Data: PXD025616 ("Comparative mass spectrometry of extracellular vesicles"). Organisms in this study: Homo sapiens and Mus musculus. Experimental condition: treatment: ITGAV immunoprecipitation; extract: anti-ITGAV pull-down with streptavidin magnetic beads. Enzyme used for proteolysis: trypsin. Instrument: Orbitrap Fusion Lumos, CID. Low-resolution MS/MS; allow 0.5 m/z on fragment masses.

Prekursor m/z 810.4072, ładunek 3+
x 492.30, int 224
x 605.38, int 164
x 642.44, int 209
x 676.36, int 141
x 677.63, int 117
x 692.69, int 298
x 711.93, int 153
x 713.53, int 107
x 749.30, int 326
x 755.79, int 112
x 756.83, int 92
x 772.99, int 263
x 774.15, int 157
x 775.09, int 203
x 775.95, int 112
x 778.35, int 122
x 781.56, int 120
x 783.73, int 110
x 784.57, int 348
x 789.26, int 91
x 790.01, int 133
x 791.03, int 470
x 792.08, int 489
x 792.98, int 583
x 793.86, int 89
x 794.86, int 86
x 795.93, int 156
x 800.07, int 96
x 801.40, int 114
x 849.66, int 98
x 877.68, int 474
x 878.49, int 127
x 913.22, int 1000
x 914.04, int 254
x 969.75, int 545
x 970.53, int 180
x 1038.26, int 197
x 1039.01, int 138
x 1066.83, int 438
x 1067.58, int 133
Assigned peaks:
| m/z | ion |
|---|---|
| 642.44 | y13(2+) |
| 713.53 | y15(2+) +AA |
| 784.57 | y17(2+) +AA |
| 877.68 | y19(2+) +GE |
| 913.22 | y20(2+) +A |
| 969.75 | y21(2+) +L |
| 1038.26 | y22(2+) +H |
| 692.69 | y22(3+) |
| 1066.83 | y23(2+) +G |
| 772.99 | y25(3+) +AL |
| 492.30 | b5 |
| 605.38 | b6 +L |
| 676.36 | b7 +A |
| 778.35 | b18(2+) |
| 749.30 | y16(2+) or y24(3+) |
Likeliest peptide: [Acetyl]-AALGHLAGEAAAAPGPGTPC[Carbamidomethyl]ASRGAR
Match confidence: 90%
PTMs: acetylation on the N-terminus and carbamidomethylation on C20; Theoretical neutral mass: 2428.2030 Da; Bonds covered: 10 of 25; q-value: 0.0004; Organism: Homo sapiens; Neutral mass: 2428.200 Da; Residues the ladder does not order: A2-L3, G8-E9, P14-T18, P19-R26